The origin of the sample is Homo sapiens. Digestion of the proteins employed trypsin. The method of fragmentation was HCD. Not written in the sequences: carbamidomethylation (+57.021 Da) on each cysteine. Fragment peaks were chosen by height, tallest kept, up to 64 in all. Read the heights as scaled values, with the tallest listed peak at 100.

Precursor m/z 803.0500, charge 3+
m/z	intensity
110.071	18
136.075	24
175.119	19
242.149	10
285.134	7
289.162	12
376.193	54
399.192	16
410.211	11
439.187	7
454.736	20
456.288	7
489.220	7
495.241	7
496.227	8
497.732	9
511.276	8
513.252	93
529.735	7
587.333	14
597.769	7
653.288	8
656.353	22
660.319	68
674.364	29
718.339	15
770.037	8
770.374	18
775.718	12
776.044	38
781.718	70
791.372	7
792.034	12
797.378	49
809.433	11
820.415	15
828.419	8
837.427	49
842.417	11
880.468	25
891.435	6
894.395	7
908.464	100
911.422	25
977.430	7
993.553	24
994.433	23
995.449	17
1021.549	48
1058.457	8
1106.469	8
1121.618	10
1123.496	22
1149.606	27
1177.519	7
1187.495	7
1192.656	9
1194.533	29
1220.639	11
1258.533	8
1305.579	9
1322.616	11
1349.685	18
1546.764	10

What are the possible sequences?
RVSIMSYALQAEM(ox)NHFHSNR 99%

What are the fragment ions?
908.46 -> b8, 513.25 -> y4, 781.72 -> prec-CH4SO+++, 660.32 -> y5, 376.19 -> y3, 837.43 -> b7, 797.38 -> y6, 1021.55 -> b9, 1194.53 -> y10-CH4SO, 674.36 -> b6, 1149.61 -> b10, 911.42 -> y7, 880.47 -> a8, 993.55 -> a9, 136.08 -> Imm-Y, 1123.50 -> y9-CH4SO, 656.35 -> b6-H2O, 454.74 -> b8++, 175.12 -> y1, 110.07 -> Imm-H, 1349.69 -> b12, 399.19 -> y6++, 587.33 -> b5, 289.16 -> y2, 809.43 -> a7, 410.21 -> b7-H2O++, 1220.64 -> b11, 1546.76 -> b14-CH4SO, 242.15 -> int. LQ, 1121.62 -> a10, 497.73 -> y8-CH4SO++, 1192.66 -> a11, 496.23 -> y4-NH3, 511.28 -> b9++, 1258.53 -> y10, 1058.46 -> y8, 894.40 -> y7-NH3, 495.24 -> y4-H2O, 456.29 -> b4, 285.13 -> int. HF, 1187.50 -> y9, 529.74 -> y8++, 891.44 -> b8-NH3

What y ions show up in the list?
y1, y2, y3, y4, y5, y6, y7, y8, y9 and y10.